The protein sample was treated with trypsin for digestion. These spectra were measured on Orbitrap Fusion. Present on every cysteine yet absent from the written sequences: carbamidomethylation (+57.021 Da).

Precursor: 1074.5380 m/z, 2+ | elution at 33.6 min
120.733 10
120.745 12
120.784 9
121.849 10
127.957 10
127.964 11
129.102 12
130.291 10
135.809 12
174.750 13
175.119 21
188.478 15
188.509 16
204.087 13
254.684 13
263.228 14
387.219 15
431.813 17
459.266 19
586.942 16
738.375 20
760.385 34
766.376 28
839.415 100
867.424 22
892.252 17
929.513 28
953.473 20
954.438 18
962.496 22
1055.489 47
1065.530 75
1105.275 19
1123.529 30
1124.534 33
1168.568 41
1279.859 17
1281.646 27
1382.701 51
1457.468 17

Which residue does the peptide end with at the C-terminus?
The residue is arginine (R).

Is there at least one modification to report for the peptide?
No reportable modification.

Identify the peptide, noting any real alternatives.
LEGSELHTLITDHNELGGGR
P(correct): 99%

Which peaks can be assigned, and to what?
y1 (175.119) | y5 (459.266) | a7 (738.375) | y14++ (760.385) | b7 (766.376) | y8 (839.415) | b8 (867.424) | y18++ (953.473) | y9 (954.438) | b9-H2O (962.496) | y10 (1055.489) | prec-H2O++ (1065.530) | y11 (1168.568) | y12 (1281.646) | y13 (1382.701)